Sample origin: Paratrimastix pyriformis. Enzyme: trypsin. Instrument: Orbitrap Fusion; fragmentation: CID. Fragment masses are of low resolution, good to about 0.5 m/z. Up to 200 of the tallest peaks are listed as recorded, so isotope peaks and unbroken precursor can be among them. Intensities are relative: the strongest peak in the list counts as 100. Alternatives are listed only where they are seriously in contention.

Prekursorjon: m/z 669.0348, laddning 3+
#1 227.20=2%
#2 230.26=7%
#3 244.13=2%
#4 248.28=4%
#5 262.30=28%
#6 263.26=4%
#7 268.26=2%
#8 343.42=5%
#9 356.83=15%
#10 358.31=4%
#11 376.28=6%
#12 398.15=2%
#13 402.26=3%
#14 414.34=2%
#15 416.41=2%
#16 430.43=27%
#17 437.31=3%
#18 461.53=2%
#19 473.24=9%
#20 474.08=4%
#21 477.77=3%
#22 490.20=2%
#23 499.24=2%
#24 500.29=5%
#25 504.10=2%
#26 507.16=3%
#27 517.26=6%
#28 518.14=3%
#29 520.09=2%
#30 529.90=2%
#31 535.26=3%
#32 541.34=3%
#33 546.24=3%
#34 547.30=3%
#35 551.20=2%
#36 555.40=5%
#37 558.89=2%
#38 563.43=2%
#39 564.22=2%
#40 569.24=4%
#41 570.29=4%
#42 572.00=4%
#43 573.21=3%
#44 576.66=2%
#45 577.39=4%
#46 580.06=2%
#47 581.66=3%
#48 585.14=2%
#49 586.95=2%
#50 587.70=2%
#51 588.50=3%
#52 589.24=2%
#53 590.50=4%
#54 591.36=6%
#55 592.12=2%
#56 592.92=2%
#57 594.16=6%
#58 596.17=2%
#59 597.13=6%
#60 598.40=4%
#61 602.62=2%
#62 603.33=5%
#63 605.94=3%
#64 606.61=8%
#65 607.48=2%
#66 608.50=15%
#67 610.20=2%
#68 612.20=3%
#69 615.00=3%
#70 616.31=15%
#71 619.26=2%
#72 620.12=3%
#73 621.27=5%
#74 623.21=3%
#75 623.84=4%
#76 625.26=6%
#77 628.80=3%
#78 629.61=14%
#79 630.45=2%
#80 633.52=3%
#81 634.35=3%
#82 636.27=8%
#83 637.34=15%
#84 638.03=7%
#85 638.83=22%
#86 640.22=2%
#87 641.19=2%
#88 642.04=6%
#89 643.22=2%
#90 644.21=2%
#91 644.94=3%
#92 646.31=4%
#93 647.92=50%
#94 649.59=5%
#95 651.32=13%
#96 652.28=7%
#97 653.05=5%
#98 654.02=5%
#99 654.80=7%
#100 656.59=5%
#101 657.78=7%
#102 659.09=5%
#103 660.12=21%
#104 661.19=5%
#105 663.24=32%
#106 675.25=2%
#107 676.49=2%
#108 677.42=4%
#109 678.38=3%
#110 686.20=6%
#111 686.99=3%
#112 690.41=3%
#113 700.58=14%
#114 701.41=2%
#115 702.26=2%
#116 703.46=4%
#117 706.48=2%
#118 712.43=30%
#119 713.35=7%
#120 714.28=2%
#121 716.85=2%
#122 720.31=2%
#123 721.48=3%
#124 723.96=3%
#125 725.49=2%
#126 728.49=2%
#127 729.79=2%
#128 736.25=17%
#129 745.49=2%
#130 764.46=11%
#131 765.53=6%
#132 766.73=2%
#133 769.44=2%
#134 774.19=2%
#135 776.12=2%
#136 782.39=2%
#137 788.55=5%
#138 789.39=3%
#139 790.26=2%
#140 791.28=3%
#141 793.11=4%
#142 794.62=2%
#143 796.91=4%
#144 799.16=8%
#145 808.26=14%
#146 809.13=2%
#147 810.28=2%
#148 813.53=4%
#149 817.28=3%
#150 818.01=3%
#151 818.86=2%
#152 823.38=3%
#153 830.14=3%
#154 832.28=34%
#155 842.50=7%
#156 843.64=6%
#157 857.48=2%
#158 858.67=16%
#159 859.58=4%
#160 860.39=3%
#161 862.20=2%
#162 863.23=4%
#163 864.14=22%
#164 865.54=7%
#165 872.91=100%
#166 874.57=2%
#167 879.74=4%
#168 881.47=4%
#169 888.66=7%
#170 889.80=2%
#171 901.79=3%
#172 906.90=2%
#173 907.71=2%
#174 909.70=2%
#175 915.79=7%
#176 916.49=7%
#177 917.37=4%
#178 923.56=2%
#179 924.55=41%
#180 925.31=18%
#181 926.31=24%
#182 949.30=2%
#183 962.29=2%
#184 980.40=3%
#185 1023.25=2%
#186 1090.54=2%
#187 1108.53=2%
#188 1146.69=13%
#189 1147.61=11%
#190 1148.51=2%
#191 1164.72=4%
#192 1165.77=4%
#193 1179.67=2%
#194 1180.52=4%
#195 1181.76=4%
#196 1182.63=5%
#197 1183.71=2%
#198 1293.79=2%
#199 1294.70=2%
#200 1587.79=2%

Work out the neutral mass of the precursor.
Taking the proton mass 1.00728 off the m/z and then multiplying by 3 gives 2004.083 Da.

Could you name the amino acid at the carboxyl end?
R = arginine.

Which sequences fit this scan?
(+229.16)-ISSVSRPTSAIAAGSESR - 0.99

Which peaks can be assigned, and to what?
262.30  y2
343.42  b1
430.43  b2
535.26  y5
608.50  b10^2
616.31  b4
663.24  p-H2O^3
677.42  y7
700.58  b12^2
703.46  b5
736.25  b13^2
764.46  b14^2
808.26  b15^2
832.28  y17^2
872.91  b16^2
1146.69  y12
1147.61  y12 M+1